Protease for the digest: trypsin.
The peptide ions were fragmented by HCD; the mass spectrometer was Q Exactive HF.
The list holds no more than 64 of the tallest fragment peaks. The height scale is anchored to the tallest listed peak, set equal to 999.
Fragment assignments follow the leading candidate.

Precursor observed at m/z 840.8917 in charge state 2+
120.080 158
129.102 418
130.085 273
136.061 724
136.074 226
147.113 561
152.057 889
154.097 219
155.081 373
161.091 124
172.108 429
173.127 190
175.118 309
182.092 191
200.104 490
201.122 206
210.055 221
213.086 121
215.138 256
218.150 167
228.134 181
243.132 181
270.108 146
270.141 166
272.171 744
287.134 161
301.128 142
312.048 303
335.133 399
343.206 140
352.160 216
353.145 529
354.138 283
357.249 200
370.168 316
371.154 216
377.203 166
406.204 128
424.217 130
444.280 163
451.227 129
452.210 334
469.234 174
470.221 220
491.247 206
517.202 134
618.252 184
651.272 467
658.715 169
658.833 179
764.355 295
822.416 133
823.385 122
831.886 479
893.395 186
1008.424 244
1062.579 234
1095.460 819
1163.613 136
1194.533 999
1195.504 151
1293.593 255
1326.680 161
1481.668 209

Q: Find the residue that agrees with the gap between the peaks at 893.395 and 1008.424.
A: Measured gap 115.029 versus residue mass 115.027: a match to aspartate (D).

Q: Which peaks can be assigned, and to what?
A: 147.113 is y1 +K, 377.203 is y3 +TE, 491.247 is y4 +N, 651.272 is y5 +C(cam), 764.355 is y6 +L, 893.395 is y7 +E, 1008.424 is y8 +D, 1095.460 is y9 +S, 1194.533 is y10 +V, 1293.593 is y11 +V, 1481.668 is y13 +ST, 200.104 is b2 +QA, 287.134 is b3 +S, 129.102 is y1-18, 130.085 is y1-17, 182.092 is b2-18, 270.108 is b3-17, 370.168 is b4-18, 371.154 is b4-17, 469.234 is b5-18, 470.221 is b5-17, 172.108 is a2, 831.886 is precursor-18(2+), 173.127 is internal TV-28, 201.122 is internal TV, 215.138 is internal EL-28, 243.132 is internal EL, 517.202 is internal ELC(cam)N

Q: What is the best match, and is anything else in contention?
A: QASTVVSDELC(cam)NTEK
Match probability: 99%

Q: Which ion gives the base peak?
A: The peak at m/z 1194.533 comes from y10, that is, the last 10 residues (VSDELCNTEK), charge 1+.

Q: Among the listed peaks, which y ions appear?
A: y1, y3, y4, y5, y6, y7, y8, y9, y10, y11 and y13.

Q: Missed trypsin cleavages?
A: None were missed.